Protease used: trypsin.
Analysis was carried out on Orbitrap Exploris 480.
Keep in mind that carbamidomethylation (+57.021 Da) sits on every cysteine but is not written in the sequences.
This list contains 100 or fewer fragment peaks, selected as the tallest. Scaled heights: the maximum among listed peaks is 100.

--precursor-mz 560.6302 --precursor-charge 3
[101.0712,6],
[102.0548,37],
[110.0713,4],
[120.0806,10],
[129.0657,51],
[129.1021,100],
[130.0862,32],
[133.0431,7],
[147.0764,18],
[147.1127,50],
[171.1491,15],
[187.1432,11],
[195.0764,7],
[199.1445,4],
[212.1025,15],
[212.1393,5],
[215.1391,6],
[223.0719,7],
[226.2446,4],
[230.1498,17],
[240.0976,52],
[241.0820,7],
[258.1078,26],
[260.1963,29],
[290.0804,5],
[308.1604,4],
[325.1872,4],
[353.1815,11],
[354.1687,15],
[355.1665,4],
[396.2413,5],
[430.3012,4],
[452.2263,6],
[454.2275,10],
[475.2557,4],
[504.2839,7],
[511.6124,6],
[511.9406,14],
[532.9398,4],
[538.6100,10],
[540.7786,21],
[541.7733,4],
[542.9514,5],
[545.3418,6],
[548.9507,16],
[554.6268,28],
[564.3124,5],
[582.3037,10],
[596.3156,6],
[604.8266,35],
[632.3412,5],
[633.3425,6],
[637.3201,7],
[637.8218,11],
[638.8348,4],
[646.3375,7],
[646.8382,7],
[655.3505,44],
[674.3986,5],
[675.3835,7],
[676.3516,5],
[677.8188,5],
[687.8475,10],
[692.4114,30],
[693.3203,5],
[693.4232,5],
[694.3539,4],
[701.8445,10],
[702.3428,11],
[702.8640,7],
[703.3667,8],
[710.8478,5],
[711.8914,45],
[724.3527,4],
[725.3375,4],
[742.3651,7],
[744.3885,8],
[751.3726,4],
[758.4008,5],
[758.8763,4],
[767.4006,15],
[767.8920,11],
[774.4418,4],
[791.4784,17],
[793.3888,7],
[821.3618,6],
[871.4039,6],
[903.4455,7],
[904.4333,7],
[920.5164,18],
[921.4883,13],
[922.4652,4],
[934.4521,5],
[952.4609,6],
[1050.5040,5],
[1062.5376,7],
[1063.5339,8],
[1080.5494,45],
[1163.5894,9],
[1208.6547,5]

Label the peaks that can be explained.
147.1127: y1; 260.1963: y2; 545.3418: y4; 692.4114: y5; 791.4784: y6; 396.2413: y6(2+); 920.5164: y7; 1080.5494: y8; 540.7786: y8(2+); 1208.6547: y9; 604.8266: y9(2+); 655.3505: y10(2+); 711.8914: y11(2+); 258.1078: b2; 710.8478: b11(2+); 129.1021: y1-18; 130.0862: y1-17; 674.3986: y5-18; 675.3835: y5-17; 774.4418: y6-17; 1062.5376: y8-18; 1063.5339: y8-17; 596.3156: y9-17(2+); 646.8382: y10-17(2+); 240.0976: b2-18; 241.0820: b2-17; 353.1815: b3-18; 354.1687: b3-17; 454.2275: b4-18; 871.4039: b7-18; 637.3201: b10-18(2+); 637.8218: b10-17(2+); 701.8445: b11-18(2+); 702.3428: b11-17(2+); 758.8763: b12-17(2+); 102.0548: a1; 554.6268: p-18(3+); 187.1432: internal LT-28; 212.1393: internal TK-18; 215.1391: internal LT; 230.1498: internal TK; 290.0804: internal CE; 101.0712: imm. Q; 120.0806: imm. F; 133.0431: imm. C(cam)

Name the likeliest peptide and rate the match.
EQLTKCEVFRELK
Estimated confidence: very strong, 99%

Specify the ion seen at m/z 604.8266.
m/z 604.8266 = y9(2+); the last 9 residues (KCEVFRELK), charge 2+.

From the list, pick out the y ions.
y1, y2, y4, y5, y6, y7, y8, y9, y10 and y11.